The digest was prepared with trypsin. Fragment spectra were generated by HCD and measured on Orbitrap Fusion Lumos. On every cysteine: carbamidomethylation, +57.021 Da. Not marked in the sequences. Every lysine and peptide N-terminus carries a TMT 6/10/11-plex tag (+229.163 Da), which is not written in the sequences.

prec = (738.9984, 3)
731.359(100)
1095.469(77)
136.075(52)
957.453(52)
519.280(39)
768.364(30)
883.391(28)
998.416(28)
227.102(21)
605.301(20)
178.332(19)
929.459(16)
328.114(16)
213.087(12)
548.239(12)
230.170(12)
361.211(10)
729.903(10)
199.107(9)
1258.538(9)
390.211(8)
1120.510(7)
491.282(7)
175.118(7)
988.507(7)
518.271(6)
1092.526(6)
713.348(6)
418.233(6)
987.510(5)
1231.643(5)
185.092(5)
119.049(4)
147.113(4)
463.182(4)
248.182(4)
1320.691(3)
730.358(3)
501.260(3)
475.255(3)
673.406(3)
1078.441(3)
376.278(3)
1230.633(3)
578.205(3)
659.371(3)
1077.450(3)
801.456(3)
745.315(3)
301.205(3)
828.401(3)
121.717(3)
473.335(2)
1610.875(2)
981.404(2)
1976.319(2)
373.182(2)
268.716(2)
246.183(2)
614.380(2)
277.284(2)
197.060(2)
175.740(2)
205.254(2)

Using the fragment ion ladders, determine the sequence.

Since the precursor at m/z 738.9984 has charge 3+, its neutral mass is 2213.973 Da.

From a start of water plus a proton (19.018), the y ions read from the C-terminal end:
y1 175.118: +156.100 = R
y(n) 390.211: +215.093 = possibly N + T, or Q + S
y(n) 518.271: +128.060 = Q
y(n) 605.301: +87.030 = S
y(n) 768.364: +163.063 = Y
y(n) 883.391: +115.027 = D
y(n) 998.416: +115.025 = D
y(n) 1095.469: +97.053 = P
y(n) 1258.538: +163.069 = Y
The last y ion falls 956.44 short of MH+, which corresponds to a gap (residues unknown)

With a proton (1.007) as the starting point, the b ladder from the N-terminus reads:
b1 361.211: +360.204 = M with the terminal +229.16
b2 418.233: +57.022 = G
b3 519.280: +101.047 = T
b5 731.359: +212.079 = possibly D + P
b7 957.453: +226.094 = possibly E + P
b8 1120.510: +163.057 = Y

Putting the steps together: MGT[gap 212.079][gap 226.094]YPDDYSQ[gap 215.093]R. This is not a full sequence.

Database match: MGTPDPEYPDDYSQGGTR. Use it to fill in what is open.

212.079: PD, 212.080 by calculation
226.094: PE, 226.095 by calculation
215.093: GGT, 215.091 by calculation
Total: 2213.974 Da calculated, 2213.973 Da from the precursor.

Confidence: 0.99
Labelled peaks:
m/z 136.075: imm Y
m/z 175.118: y1
m/z 185.092: int PD-CO
m/z 199.107: int TP
m/z 213.087: int PD
m/z 227.102: int PE
m/z 230.170: whole tag
m/z 328.114: int PDD
m/z 361.211: b1
m/z 373.182: y4-NH3
m/z 390.211: y4
m/z 418.233: b2
m/z 491.282: a3
m/z 518.271: y5
m/z 519.280: b3
m/z 548.239: y10^2
m/z 605.301: y6
m/z 713.348: b5-H2O
m/z 731.359: b5
m/z 768.364: y7
m/z 883.391: y8
m/z 929.459: a7
m/z 957.453: b7
m/z 998.416: y9
m/z 1077.450: y10-H2O
m/z 1078.441: y10-NH3
m/z 1092.526: a8
m/z 1095.469: y10
m/z 1120.510: b8
m/z 1258.538: y11